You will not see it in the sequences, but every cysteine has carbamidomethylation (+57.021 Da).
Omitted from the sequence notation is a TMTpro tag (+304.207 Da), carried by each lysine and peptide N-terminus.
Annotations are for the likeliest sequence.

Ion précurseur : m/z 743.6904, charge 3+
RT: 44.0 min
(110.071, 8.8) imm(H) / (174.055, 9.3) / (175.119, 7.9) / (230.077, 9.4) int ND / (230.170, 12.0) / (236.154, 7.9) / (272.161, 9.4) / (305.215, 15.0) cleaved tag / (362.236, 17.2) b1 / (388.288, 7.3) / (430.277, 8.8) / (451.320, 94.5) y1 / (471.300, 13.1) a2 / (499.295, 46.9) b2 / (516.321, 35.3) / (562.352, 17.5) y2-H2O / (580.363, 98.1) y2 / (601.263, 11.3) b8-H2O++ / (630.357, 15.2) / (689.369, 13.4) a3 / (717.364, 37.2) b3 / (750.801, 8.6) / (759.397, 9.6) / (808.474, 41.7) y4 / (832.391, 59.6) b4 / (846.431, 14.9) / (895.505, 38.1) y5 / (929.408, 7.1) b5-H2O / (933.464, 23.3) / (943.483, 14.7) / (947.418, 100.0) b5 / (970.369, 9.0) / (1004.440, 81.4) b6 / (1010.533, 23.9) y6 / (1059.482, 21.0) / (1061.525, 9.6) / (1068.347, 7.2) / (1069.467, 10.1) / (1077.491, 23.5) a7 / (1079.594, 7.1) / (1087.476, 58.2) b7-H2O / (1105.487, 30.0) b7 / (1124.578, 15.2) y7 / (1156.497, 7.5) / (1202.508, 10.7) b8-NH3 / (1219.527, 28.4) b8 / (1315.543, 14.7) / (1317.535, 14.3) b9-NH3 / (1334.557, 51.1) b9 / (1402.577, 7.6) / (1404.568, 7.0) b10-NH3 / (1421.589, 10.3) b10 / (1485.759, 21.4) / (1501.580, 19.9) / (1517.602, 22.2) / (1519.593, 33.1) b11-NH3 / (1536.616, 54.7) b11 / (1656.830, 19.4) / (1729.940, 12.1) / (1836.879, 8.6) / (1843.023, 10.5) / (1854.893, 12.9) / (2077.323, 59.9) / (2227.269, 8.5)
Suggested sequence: GHW[Dioxidation]DDGTNDSDLEK
P(correct): 90%
Mods: dioxidation on W3; Theoretical neutral mass: 2228.0479 Da; Mass error: +0.7 ppm; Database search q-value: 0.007; Residues the ladder does not order: none

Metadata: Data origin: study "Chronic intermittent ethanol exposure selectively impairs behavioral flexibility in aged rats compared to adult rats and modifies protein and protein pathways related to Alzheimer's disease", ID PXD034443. Species: Rattus norvegicus. Young adult (8 weeks) and aged (70 weeks) rats received ethanol or water by gavage every other day ten times, then were tested for spatial memory and behavioral flexibility. Hippocampal proteomes and phosphoproteomes were compared between ethanol- and water-treated rats within each age group using TMTpro multiplexing, with one plex per age group fractionated into many runs. Recorded for this sample: material: hippocampus; time: young adult (8 weeks old at start); tmt mix: ethanol gavage and water gavage rats; fraction: 10. The digest was prepared with trypsin. MS instrument: Q Exactive HF.